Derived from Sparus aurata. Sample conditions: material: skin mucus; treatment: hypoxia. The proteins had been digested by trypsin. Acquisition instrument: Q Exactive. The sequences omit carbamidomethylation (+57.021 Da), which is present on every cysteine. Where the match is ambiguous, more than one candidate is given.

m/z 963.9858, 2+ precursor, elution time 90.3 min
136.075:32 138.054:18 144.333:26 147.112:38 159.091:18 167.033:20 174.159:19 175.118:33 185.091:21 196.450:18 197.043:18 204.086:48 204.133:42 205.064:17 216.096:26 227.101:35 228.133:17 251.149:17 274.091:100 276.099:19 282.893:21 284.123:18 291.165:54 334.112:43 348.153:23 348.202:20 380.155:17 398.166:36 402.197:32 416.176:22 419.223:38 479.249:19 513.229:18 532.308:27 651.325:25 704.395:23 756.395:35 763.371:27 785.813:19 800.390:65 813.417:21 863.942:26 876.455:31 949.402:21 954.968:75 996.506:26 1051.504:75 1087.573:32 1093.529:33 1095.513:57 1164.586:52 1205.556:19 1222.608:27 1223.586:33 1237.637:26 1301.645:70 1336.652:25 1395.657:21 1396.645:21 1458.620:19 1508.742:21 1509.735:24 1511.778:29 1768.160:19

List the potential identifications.
EATNPIHLTMDTALQSGK
Conf.: very strong

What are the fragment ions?
147.11	y1
204.13	y2
291.17	y3
419.22	y4
532.31	y5
704.40	y7
1051.50	y10
1164.59	y11
1301.65	y12
651.33	y12++
1511.78	y14
756.40	y14++
813.42	y15++
863.94	y16++
416.18	b4
513.23	b5
763.37	b7
876.46	b8
1395.66	b13
1508.74	b14
402.20	y4-NH3
284.12	b3-H2O
398.17	b4-H2O
1205.56	b11-H2O
954.97	parent-H2O++
216.10	internal TN
251.15	internal IH
348.20	internal PIH
1509.74	b14 M+1

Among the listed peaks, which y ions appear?
y1, y2, y3, y4, y5, y7, y10, y11, y12, y14, y15 and y16.

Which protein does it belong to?
Eukaryotic translation initiation factor 3 subunit F (EIF3F, A0A671UPF0), residues 117 to 134.

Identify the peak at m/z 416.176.
Ion b4 is the peak at m/z 416.176: the first 4 residues (EATN), charge 1+.